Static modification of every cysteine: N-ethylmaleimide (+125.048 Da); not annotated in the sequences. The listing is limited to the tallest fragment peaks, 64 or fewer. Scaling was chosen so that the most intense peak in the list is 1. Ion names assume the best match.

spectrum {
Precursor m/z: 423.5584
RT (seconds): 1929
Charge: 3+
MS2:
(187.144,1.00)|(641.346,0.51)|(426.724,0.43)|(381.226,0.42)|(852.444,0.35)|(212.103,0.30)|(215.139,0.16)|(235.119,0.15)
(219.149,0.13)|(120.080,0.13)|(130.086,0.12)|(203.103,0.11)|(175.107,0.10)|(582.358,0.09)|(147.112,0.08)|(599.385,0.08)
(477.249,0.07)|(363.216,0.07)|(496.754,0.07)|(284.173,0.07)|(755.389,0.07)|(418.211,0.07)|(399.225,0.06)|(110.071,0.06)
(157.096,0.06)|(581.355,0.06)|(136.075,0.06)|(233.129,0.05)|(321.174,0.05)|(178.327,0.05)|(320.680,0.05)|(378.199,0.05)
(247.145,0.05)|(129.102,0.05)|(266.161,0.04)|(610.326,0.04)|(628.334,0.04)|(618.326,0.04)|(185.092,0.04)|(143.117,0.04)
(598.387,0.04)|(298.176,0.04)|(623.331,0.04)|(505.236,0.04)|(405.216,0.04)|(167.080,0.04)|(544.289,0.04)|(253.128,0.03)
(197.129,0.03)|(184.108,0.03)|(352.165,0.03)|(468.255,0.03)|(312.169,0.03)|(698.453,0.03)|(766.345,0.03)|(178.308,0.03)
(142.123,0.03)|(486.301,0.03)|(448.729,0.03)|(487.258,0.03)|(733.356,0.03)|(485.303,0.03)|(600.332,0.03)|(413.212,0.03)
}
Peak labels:
mz,ion
147.112,y1
284.173,y2
381.226,y3
544.289,y4
641.346,y5
321.174,y5(2+)
755.389,y6
378.199,y6(2+)
852.444,y7
426.724,y7(2+)
477.249,y8(2+)
215.139,b2
628.334,b6
129.102,y1-H2O
130.086,y1-NH3
266.161,y2-H2O
363.216,y3-H2O
418.211,y7-NH3(2+)
197.129,b2-H2O
298.176,b3-H2O
399.225,b4-H2O
610.326,b6-H2O
187.144,a2
175.107,internal TT-CO
184.108,internal PN-CO
185.092,internal TT-H2O
203.103,internal TT
212.103,internal PN
235.119,internal PH
110.071,immonium H
136.075,immonium Y
Candidates, best first: {"TLTTPNPYPHK": "99%"}
Modified residues: none | Formula: C58H89N15O17 | Precursor mass error: -2.1 ppm | Explained intensity: 75% | Cleavages seen: 9 of 10 | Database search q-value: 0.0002 | Neutral mass: 1267.653 Da | Order not shown by the fragments: T1-L2

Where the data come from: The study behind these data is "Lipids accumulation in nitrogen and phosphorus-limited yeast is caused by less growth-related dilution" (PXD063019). Species listed for the study: Yarrowia lipolytica and Rhodotorula toruloides. Proteins were digested with trypsin. Method used for fragmentation: HCD.